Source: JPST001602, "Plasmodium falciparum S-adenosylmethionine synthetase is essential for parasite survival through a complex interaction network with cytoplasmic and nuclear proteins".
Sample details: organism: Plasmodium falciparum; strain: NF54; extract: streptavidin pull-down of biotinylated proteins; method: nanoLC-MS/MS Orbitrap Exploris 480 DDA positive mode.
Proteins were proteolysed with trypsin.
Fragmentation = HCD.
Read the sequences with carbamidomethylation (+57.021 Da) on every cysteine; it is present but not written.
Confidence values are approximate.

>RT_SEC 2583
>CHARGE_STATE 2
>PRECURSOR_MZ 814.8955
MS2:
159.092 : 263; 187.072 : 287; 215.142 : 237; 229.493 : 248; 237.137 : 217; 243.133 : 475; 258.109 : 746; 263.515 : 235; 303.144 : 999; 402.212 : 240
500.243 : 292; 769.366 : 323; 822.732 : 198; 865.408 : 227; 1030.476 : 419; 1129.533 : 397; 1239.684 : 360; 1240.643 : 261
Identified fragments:
y2: 303.144
y3: 402.212
y6: 769.366
y8: 1030.476
y9: 1129.533
b3: 258.109
b5: 500.243
internal GE: 187.072
internal EL: 243.133
Call: AGELEVFNGYFVHF
Conf.: probable
Modifications: none; Formula: C79H105N17O21; Calculated monoisotopic mass: 1627.7671 Da; Cleavages seen: 6 of 13; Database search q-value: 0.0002; Observed mass: 1627.776 Da; Termini: one end was not made by the enzyme; Order taken from the database: A1-E3, L4-E5, F7-N8, G9-F11, H13-F14